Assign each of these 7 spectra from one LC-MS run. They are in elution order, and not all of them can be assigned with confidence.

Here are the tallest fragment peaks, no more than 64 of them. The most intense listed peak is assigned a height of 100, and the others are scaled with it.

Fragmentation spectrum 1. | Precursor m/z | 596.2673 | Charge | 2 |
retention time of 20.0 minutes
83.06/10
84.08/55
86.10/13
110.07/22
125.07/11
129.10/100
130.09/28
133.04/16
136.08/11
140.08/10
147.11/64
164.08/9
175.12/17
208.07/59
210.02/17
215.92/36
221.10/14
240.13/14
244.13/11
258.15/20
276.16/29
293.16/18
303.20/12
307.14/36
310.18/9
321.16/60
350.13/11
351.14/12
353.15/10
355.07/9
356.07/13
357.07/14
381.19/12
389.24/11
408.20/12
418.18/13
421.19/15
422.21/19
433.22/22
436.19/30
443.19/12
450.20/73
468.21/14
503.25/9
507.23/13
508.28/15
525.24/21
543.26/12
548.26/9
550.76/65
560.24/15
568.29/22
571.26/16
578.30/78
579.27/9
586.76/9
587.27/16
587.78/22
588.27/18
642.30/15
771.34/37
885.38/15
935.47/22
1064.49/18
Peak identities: imm. K-NH3 84.08 | y1-H2O 129.10 | y1-NH3 130.09 | imm. C(cam) 133.04 | y1 147.11 | y2 307.14 | y3 421.19 | b7++ 443.19 | y8++ 503.25 | b4 571.26 | prec-H2O++ 587.27 | b5 642.30 | b6 771.34 | b7 885.38
ID: (+26.02)-C(+57.02)REVAENC(+57.02)K
How sure: medium

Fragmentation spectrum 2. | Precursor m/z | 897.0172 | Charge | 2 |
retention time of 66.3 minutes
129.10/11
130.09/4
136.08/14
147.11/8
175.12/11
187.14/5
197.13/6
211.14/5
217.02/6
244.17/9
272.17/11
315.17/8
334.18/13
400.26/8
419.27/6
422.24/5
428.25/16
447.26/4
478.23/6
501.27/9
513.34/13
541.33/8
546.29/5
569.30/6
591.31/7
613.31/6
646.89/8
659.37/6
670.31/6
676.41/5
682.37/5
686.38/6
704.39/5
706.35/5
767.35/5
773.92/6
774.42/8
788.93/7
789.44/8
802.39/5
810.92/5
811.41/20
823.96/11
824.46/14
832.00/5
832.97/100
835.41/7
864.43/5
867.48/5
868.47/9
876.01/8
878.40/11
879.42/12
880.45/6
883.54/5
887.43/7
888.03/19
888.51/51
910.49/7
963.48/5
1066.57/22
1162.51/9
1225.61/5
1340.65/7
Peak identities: y1-H2O 129.10 | y1-NH3 130.09 | y1 147.11 | b2 197.13 | y4 501.27 | b11++ 646.89 | b14++ 823.96 | b14++ iso1 824.46 | y7 883.54 | prec-NH3++ 888.51 | b8 910.49
ID: (+26.02)-LGVSIREELLRPQEK
How sure: low

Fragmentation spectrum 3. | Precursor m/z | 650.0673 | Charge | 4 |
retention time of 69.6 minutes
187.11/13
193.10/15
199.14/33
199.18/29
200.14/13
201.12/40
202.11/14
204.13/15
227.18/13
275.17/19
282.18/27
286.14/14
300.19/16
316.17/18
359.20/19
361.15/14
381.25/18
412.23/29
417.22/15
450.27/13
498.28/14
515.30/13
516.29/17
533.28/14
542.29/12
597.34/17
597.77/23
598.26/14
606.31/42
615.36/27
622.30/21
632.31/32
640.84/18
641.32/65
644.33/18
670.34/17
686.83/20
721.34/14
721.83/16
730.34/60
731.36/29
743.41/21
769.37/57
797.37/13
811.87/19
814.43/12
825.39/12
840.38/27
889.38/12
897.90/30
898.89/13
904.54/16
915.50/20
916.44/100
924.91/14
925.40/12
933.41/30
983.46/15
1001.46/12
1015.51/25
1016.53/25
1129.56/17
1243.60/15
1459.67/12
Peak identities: -
ID: none found

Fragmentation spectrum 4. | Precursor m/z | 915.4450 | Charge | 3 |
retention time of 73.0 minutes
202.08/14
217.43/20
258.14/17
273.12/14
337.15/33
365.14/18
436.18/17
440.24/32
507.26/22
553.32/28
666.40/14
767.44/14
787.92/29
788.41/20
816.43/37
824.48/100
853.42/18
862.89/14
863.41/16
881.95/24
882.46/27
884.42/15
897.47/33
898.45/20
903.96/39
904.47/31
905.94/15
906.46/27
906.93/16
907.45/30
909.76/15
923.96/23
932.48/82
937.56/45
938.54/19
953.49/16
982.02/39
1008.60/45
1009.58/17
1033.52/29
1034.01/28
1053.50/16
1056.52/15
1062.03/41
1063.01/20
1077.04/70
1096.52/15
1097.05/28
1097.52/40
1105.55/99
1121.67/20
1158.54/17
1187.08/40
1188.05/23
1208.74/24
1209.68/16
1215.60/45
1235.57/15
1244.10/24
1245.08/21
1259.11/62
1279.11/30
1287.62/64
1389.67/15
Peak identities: internal-SGG 202.08 | b3 258.14 | y4 440.24 | y5 553.32 | y6 666.40 | y7 767.44 | y15++ 787.92 | y16++ 816.43 | y8 824.48 | y17++ 881.95 | prec-NH3+++ 909.76 | y18-NH3++ 923.96 | y18++ 932.48 | y9 937.56 | y19++ 982.02 | y10 1008.60 | y20-NH3++ 1053.50 | y20++ 1062.03 | b22++ 1096.52 | y21-NH3++ 1097.05 | y21++ 1105.55 | y11 1121.67 | y22++ 1187.08 | y23++ 1215.60 | y24-NH3++ 1235.57 | y24++ 1244.10 | y25-NH3++ 1279.11 | y25++ 1287.62
ID: AVSGGYSC(+57.02)VTMGGDH(+57.02)SLAIGTIIGHAR
How sure: low
Also possible: AVSGGYSC(+57.02)VTMGGD(+57.02)HSLAIGTIIGHAR, very low

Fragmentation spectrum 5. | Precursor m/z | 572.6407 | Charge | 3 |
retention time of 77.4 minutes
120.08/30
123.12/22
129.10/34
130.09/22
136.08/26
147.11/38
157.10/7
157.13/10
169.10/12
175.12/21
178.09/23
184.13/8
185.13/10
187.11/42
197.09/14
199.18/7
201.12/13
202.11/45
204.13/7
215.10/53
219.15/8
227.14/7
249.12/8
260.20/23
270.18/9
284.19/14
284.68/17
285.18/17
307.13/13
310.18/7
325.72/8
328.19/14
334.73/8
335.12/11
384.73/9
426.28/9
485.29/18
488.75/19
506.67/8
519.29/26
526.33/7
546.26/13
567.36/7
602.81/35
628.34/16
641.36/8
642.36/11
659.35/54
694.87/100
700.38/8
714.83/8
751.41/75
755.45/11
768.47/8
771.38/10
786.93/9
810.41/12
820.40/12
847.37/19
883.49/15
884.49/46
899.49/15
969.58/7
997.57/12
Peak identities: imm. Y 136.08 | internal-AL-CO 157.13 | y1 175.12 | internal-AL 185.13 | a2 187.11 | b2-H2O 197.09 | b2 215.10 | b3-H2O 310.18 | b3 328.19 | y8++ 488.75 | y9++ 546.26 | y10++ 602.81 | y11++ 659.35 | y12++ 694.87 | y13++ 751.41 | y14++ 786.93 | y7 820.40
ID: (+42.01)-TALALLDRPNEYAAR
How sure: low

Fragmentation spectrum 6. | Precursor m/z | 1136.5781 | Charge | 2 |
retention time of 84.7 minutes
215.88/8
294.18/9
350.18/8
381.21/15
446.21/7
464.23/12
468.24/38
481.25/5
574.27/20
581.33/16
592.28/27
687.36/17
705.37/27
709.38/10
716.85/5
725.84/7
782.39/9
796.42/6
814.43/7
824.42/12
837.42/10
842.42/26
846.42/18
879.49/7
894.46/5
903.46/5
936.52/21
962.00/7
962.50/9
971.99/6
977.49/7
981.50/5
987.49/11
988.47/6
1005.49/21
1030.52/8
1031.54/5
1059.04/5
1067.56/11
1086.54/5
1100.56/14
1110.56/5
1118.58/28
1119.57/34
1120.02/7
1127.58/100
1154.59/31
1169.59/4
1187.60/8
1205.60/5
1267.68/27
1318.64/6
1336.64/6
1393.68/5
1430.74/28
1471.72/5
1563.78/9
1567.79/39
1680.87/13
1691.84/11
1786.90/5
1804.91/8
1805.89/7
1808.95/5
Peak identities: y2 294.18 | b3 350.18 | y3 381.21 | b4-H2O 446.21 | b4 464.23 | y4 468.24 | b5-H2O 574.27 | y5 581.33 | b5 592.28 | b6-H2O 687.36 | b6 705.37 | y6 709.38 | b13-H2O++ 716.85 | b13++ 725.84 | b14++ 782.39 | a7 814.43 | b7-H2O 824.42 | b15-H2O++ 837.42 | b7 842.42 | b15++ 846.42 | y8 879.49 | y9 936.52 | y17++ 962.00 | y17++ iso1 962.50 | a8 977.49 | b8-H2O 987.49 | b8-NH3 988.47 | b8 1005.49 | y18++ 1030.52 | y19++ 1059.04 | y10 1067.56 | b9-H2O 1100.56 | b9 1118.58 | prec-H2O++ 1127.58 | y11 1154.59 | b10-H2O 1187.60 | b10 1205.60 | y12 1267.68 | b11-H2O 1318.64 | b11 1336.64 | y13 1430.74 | b14 1563.78 | y14 1567.79 | y15 1680.87 | b15 1691.84 | b16-H2O 1786.90 | b16 1804.91 | y16 1808.95
ID: (+42.01)-LGHNQLHYLSMGGLQISSFK
How sure: medium

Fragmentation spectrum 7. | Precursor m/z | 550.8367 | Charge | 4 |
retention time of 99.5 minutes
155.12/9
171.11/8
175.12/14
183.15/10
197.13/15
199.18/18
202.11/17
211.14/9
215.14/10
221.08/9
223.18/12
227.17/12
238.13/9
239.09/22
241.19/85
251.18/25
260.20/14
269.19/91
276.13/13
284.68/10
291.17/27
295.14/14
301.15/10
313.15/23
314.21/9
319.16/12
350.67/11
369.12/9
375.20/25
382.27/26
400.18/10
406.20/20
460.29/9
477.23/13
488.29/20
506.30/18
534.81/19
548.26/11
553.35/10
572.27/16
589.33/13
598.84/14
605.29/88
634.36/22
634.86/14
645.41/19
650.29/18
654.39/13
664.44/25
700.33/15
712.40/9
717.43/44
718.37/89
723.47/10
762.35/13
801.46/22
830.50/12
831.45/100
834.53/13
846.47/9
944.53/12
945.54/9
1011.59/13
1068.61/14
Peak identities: b2-NH3 251.18 | y2 260.20 | y9++ 506.30 | y10++ 534.81 | y5 553.35 | y12++ 598.84 | y13++ 634.36 | y6 654.39 | b6 664.44 | y15++ 712.40 | y7 801.46 | b8 834.53 | y9 1011.59 | y10 1068.61
ID: (+26.02)-LKPSVIIGVAGAGPLFTHGVIK
How sure: medium

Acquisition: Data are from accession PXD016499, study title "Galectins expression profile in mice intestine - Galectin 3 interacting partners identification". Organism: Mus musculus. Recorded for this sample: strain: C57BL/6; material: jejunum enterocytes. Cleaved with trypsin. MS/MS fragmentation: HCD.